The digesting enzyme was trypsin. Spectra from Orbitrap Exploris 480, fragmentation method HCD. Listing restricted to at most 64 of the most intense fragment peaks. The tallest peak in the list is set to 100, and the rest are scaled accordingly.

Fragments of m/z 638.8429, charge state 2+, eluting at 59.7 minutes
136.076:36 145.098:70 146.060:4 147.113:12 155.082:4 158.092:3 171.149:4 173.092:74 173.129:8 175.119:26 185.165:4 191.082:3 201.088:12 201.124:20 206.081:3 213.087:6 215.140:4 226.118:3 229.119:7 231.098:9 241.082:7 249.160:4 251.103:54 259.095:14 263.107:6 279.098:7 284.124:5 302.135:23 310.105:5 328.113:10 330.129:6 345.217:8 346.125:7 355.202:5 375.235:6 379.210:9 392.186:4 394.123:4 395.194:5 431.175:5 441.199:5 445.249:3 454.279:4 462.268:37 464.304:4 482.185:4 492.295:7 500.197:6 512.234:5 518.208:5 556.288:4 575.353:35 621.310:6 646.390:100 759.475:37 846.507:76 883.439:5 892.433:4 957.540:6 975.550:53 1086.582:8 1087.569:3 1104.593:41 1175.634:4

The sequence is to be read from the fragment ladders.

The precursor sits at m/z 638.8429 with charge 2+, so the neutral mass is 1275.671 Da.

Series: y; read from: C-terminus; start: water plus a proton (19.018):
y1 175.119: +156.101 = R
y3 375.235: +200.116 = a gap that fits L/I + S, or T + V (order open)
y4 462.268: +87.033 = S
y5 575.353: +113.085 = L/I
y6 646.390: +71.037 = A
y7 759.475: +113.085 = L/I
y8 846.507: +87.032 = S
y9 975.550: +129.043 = E
y10 1104.593: +129.043 = E
y11 1175.634: +71.041 = A
What remains between the final y ion and the whole peptide (MH+)? 101.04 = T

b series, read from the N-terminus, starting from a proton (1.007):
b2 173.092: +172.085 = a gap that fits A + T (order open)
b3 302.135: +129.043 = E
b4 431.175: +129.040 = E
b5 518.208: +87.033 = S

That gives TAEESLALS[gap 200.116]R; these steps do not settle the rest. L is written for L/I.

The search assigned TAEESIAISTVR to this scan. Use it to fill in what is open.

- TV: calculated 200.116, observed 200.116
Its calculated mass is 1275.667 Da, and the precursor gives 1275.671.

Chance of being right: 0.99
Fragment matches:
a2: 145.098
b2-18: 155.082
y1-17: 158.092
b2: 173.092
SI-28 internal: 173.129
y1: 175.119
AE internal: 201.088
SI internal: 201.124
EE-28 internal: 231.098
EE-18 internal: 241.082
EE internal: 259.095
b3-18: 284.124
b3: 302.135
EES-18 internal: 328.113
AEE internal: 330.129
EES internal: 346.125
y3: 375.235
b4: 431.175
y4: 462.268
b5-18: 500.197
b5: 518.208
y5: 575.353
y6: 646.390
y7: 759.475
y8: 846.507
y9-18: 957.540
y9: 975.550
y10-18: 1086.582
y10-17: 1087.569
y10: 1104.593
y11: 1175.634